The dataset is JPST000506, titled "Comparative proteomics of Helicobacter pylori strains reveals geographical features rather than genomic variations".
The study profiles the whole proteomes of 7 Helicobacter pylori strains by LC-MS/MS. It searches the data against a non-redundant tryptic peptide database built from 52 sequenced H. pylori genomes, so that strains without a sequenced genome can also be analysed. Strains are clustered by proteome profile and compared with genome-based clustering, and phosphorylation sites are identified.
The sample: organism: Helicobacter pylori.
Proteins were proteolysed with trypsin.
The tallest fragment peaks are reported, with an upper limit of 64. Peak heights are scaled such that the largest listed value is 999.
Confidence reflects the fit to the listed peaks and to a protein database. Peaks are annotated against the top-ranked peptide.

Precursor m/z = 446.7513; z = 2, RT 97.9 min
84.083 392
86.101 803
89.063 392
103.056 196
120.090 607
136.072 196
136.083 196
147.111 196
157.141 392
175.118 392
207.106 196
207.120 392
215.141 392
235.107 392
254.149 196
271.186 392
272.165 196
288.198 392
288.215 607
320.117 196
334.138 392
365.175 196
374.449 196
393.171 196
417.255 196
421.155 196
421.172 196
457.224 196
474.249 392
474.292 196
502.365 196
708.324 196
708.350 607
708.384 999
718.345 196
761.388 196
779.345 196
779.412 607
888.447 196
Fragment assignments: 175.118 y1, 288.198 y2, 417.255 y3, 474.249 y4, 708.384 y6, 779.412 y7, 272.165 b3, 271.186 y2-17, 457.224 y4-17, 761.388 y7-18, 254.149 b3-18, 157.141 a2, 334.138 int. FGE, 421.172 int. SFGE
First choice: IASFGEIR [secure, 99%]
Chemical formula: C40H65N11O12
Precursor error: +7.4 ppm
Explained intensity: 40%